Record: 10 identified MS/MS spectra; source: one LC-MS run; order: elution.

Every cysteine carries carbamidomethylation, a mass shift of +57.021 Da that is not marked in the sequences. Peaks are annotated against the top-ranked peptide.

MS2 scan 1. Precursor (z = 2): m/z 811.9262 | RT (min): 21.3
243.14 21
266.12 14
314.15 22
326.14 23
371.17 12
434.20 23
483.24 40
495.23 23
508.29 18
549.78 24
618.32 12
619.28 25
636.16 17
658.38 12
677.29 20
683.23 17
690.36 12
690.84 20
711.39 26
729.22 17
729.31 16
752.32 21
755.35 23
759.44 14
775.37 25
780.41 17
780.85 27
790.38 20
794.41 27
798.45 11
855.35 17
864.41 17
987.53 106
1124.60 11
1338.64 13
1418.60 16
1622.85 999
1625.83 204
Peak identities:
mz,ion
1622.85,p
987.53,y9
483.24,b9 2+
864.41,b8
759.44,y7
371.17,b4
618.32,b6-H2O
658.38,y6
1124.60,y10
Hits:
* GQANKHPMTAEVALR, 0.90
Molecular formula: C68H115N23O21S
Cleavages seen: 5 of 14
Source protein: Phosphoglucosamine mutase (glmM, B8GXK7)
Species: Caulobacter vibrioides
Neutral mass: 1621.838 Da

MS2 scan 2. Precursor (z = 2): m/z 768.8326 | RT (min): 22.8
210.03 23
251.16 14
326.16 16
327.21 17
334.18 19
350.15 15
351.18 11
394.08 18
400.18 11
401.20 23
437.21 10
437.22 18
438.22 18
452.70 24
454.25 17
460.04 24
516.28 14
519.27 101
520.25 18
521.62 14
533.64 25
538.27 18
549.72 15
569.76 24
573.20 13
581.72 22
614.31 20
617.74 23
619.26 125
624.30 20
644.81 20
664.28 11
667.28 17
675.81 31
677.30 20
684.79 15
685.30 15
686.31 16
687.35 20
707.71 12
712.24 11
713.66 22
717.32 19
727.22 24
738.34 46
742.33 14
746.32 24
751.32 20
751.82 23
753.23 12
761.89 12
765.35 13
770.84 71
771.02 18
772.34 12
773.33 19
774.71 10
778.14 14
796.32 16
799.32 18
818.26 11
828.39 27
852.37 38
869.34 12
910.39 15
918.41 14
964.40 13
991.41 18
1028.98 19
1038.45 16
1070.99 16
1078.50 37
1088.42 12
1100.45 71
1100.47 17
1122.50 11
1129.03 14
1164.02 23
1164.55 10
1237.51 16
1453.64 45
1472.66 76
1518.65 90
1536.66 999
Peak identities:
mz,ion
1536.66,p
619.26,y11 2+
519.27,y5
1100.45,y10
852.37,y8
675.81,y12 2+
520.25,b5-H2O
538.27,b5
667.28,b6-H2O
1237.51,y11
685.30,b6
765.35,y7
772.34,b7
437.21,b4
Hits:
* GEIHTM[+15.9949]SMDGGVMR, 0.99
Molecular formula: C60H101N19O22S3
Cleavages seen: 7 of 13
Source protein: Copper(I)-binding protein (CCNA_03617, A0A0H3CFF5)
Species: Caulobacter vibrioides
Neutral mass: 1535.651 Da

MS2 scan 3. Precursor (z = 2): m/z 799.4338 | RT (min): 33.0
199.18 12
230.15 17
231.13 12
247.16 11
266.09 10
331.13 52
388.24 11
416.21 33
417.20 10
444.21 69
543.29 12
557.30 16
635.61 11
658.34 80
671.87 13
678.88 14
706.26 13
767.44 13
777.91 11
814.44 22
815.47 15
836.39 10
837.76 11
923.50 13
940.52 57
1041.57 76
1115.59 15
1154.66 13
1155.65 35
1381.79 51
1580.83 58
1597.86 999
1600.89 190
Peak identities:
mz,ion
1597.86,p
658.34,y6
1041.57,y9
444.21,b4
940.52,b8
331.13,b3
1381.79,y12
814.44,y7
230.15,y2-H2O
557.30,b5
923.50,b8-NH3
1154.66,y10
Hits:
* TDNILNIRPPSETK, 0.90
Molecular formula: C68H116N20O24
Cleavages seen: 6 of 13
Source protein: 2-dehydro-3-deoxygluconokinase (CCNA_01563, A0A0H3C7R2)
Species: Caulobacter vibrioides
Neutral mass: 1596.853 Da

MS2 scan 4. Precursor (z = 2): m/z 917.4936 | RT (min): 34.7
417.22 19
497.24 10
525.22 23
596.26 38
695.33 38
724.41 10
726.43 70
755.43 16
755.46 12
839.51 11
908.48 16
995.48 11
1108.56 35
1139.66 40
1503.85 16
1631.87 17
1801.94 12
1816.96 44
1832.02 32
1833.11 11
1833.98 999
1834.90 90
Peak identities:
mz,ion
1833.98,p
726.43,y7
1139.66,y11
596.26,b6
695.33,b7
1108.56,b11
525.22,b5
417.22,y4
1631.87,y16
908.48,p-H2O 2+
1503.85,y15
839.51,y8
995.48,b10
Hits:
* AMQGHAVSNVIPVIGANR, 0.90
Molecular formula: C78H132N26O23S
Cleavages seen: 8 of 17
Source protein: N-carbamoylputrescine amidase (CCNA_00212, A0A0H3C689)
Species: Caulobacter vibrioides
Neutral mass: 1832.973 Da

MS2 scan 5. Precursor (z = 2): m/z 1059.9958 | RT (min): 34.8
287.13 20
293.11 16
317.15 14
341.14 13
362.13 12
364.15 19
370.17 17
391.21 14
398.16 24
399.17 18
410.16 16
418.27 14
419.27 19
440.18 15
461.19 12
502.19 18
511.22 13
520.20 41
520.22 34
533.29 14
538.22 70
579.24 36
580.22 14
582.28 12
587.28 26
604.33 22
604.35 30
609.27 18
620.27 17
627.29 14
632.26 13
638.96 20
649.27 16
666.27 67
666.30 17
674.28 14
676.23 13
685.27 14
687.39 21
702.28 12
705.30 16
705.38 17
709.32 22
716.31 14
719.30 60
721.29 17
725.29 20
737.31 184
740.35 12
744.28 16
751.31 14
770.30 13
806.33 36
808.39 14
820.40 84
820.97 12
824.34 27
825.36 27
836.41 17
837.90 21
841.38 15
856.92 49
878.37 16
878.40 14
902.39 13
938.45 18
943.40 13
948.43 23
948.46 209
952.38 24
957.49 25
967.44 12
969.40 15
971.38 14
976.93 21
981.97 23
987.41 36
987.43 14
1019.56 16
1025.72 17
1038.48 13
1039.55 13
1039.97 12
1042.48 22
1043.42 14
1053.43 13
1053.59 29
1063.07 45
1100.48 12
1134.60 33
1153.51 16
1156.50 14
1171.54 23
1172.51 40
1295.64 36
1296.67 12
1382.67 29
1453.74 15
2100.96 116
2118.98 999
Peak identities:
mz,ion
2118.98,p
948.46,y9
737.31,b7
820.40,y8
538.22,b5
666.27,b6
719.30,b7-H2O
520.20,b5-H2O
806.33,b8-H2O
987.41,b9
1295.64,y12
1382.67,y13
824.34,b8
1171.54,b11
604.33,y6
287.13,int. QAS
705.38,y7
1153.51,b11-H2O
969.40,b9-H2O
1453.74,y14
418.27,y4
533.29,y5
Hits:
* TGSYEQASYAIQDTADTVAK, 0.99
Molecular formula: C90H139N23O36
Cleavages seen: 11 of 19
Source protein: Uncharacterized protein (CCNA_00655, A0A0H3C5Z0)
Species: Caulobacter vibrioides
Neutral mass: 2117.977 Da

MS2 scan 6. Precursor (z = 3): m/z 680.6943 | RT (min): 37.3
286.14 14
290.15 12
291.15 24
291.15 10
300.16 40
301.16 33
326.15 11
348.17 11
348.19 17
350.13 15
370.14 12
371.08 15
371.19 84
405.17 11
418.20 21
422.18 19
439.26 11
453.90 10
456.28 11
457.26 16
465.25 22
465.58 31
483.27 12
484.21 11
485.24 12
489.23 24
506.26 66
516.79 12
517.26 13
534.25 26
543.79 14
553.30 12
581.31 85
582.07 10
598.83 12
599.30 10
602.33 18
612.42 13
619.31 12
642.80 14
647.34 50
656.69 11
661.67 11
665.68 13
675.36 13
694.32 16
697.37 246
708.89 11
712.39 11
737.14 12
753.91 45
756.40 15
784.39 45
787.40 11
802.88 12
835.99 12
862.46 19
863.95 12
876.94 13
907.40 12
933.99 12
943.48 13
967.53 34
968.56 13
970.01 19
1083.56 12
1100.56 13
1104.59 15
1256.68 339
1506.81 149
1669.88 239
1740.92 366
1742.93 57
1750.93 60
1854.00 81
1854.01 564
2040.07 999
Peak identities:
mz,ion
2040.07,p
1854.01,y15
1740.92,y14
1256.68,y10
697.37,y11 2+
1669.88,y13
1506.81,y12
371.19,b4
506.26,a5
1750.93,b15
647.34,b6
753.91,y12 2+
784.39,b7
300.16,b3
534.25,b5
348.19,int. IAY
756.40,a7
290.15,y2
405.17,y3
Hits:
* GEIAYLHPQFIPIRDDR, 0.99
Molecular formula: C93H142N26O26
Cleavages seen: 8 of 16
Source protein: Chitooligosaccharide deacetylase (CCNA_01180, A0A0H3C7H9)
Species: Caulobacter vibrioides
Neutral mass: 2039.061 Da

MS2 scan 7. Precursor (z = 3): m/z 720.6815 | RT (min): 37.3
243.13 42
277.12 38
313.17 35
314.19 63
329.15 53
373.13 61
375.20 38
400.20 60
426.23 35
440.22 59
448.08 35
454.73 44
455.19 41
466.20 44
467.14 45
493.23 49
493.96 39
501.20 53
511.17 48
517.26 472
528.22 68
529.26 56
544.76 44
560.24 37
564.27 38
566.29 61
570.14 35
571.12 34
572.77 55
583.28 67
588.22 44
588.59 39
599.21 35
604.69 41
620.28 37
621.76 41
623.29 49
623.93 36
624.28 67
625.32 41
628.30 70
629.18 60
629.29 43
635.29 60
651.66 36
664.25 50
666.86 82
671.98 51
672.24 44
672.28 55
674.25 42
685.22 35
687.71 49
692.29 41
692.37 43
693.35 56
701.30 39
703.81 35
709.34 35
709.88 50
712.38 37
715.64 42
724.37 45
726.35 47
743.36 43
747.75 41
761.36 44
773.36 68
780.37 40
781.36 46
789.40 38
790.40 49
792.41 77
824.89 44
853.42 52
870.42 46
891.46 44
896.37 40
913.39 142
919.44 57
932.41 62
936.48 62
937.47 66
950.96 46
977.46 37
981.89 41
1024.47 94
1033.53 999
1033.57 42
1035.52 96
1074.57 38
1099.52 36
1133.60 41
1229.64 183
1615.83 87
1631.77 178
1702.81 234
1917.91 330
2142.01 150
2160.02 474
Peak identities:
mz,ion
1033.53,y8
517.26,y8 2+
1917.91,y17
1702.81,y15
1229.64,y10
1631.77,y14
913.39,b9-H2O
583.28,b6-NH3
936.48,y7
373.13,int. AADD
440.22,b4-H2O
919.44,y7-NH3
529.26,b5
950.96,y17-NH3 2+
243.13,b2
789.40,y6
426.23,y3
Hits:
* LESQAADDTPVPFSYLNHR, 0.90
Molecular formula: C95H142N26O32
Cleavages seen: 8 of 18
Source protein: tRNA uridine 5-carboxymethylaminomethyl modification enzyme MnmG (mnmG, B8GW33)
Species: Caulobacter vibrioides
Neutral mass: 2159.023 Da

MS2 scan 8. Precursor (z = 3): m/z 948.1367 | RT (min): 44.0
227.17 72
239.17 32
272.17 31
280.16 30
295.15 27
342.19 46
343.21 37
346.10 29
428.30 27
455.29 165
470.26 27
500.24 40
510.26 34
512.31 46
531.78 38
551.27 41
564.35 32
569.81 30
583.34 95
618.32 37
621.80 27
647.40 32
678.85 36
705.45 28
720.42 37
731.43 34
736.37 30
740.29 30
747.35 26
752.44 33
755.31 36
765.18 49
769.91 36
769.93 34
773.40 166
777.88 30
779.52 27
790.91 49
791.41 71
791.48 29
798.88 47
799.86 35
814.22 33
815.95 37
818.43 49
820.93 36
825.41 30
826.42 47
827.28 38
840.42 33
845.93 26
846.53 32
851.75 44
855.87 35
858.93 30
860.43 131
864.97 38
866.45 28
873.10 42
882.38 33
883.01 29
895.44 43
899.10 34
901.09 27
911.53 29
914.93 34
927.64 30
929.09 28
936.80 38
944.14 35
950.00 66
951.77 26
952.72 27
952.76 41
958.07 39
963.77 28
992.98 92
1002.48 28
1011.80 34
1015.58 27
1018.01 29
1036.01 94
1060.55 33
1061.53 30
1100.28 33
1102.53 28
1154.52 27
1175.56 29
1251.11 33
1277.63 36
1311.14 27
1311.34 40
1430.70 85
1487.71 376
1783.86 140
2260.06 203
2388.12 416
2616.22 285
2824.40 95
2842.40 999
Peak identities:
mz,ion
2842.40,p
2388.12,y23
1487.71,y14
2616.22,y25
2260.06,y21
773.40,y6
455.29,b4
860.43,y7
583.34,b6
1430.70,y13
227.17,b2
791.41,b16 2+ M+1
790.91,b16 2+
512.31,b5
799.86,y16-NH3 2+
1060.55,y9
1251.11,y24 2+
825.41,b17-H2O 2+
1175.56,y10
Hits:
* LIDLGAFERPDGAGPASDLSSPTDWVR, 0.90
Molecular formula: C125H192N34O42
Cleavages seen: 12 of 26
Source protein: MerR-family transcriptional regulator (CCNA_01840, A0A0H3C8X6)
Species: Caulobacter vibrioides
Neutral mass: 2841.388 Da

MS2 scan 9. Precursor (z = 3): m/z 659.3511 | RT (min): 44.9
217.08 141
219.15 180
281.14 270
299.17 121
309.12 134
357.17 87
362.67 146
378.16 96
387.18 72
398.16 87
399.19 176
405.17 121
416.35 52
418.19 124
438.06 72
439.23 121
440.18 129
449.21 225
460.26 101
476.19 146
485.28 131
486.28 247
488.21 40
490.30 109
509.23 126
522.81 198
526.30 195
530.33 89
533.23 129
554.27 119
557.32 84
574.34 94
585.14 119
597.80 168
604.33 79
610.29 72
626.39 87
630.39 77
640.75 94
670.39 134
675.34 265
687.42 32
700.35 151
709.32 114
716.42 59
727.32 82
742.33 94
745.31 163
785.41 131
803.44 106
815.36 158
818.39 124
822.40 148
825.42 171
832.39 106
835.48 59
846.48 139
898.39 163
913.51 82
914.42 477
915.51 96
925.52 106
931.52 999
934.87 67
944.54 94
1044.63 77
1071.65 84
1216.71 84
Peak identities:
mz,ion
931.52,y9
914.42,b10-H2O
486.28,int. PFGLA
522.81,y10 2+
476.19,b5
670.39,y7-NH3
405.17,b4
742.33,b8-H2O
1216.71,y12
913.51,y9-H2O
630.39,y6
1044.63,y10
687.42,y7
Hits:
* TSSEALGNATLPFGLALADK, 0.90
Molecular formula: C87H142N22O30
Cleavages seen: 7 of 19
Source protein: Alanine dehydrogenase (CCNA_03689, A0A0H3CC84)
Species: Caulobacter vibrioides
Neutral mass: 1975.031 Da

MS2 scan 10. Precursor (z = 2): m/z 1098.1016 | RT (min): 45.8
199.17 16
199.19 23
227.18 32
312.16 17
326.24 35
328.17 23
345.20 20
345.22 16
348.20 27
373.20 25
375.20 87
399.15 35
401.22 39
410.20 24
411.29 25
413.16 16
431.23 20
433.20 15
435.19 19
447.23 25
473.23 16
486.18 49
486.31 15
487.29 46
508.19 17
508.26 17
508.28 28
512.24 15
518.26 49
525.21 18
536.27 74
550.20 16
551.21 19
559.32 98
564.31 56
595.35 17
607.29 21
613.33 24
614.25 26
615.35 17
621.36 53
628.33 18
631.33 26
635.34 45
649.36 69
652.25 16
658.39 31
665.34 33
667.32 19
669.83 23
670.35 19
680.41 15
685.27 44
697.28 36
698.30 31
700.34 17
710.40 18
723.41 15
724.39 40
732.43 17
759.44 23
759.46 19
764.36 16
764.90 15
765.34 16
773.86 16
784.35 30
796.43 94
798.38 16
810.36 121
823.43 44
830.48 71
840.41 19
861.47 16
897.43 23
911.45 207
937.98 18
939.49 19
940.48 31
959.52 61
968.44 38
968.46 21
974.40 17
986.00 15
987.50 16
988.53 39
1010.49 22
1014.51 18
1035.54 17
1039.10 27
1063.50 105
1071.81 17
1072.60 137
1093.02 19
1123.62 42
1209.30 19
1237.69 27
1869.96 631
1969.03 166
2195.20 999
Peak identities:
mz,ion
2195.20,p
1869.96,y19
1969.03,y20
1072.60,y10
559.32,y5
375.20,y3
830.48,y8
959.52,y9
486.18,int. PDDAS
635.34,b6-H2O
1123.62,b12
724.39,b7
326.24,b3
399.15,int. PDDA
227.18,b2
658.39,y6
759.44,y7
939.49,b10
312.16,int. VPD
Hits:
* LIVPDDASGAAIIEATVALAER, 0.99
Molecular formula: C96H163N25O33
Cleavages seen: 11 of 21
Source protein: N-succinylglutamate 5-semialdehyde dehydrogenase 2 (astD2, Q9A7W2)
Species: Caulobacter vibrioides
Neutral mass: 2194.189 Da

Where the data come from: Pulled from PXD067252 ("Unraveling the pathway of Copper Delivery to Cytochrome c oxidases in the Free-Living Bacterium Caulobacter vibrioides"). The sample was taken from Caulobacter vibrioides NA1000. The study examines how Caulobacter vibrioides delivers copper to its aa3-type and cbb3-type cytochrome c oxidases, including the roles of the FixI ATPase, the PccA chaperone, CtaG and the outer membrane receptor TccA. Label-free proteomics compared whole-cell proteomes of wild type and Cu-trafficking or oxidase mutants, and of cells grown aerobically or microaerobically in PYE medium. The sample: strain: NA1000; material: whole cells. The protein sample was treated with trypsin for digestion. Data acquired on timsTOF Pro.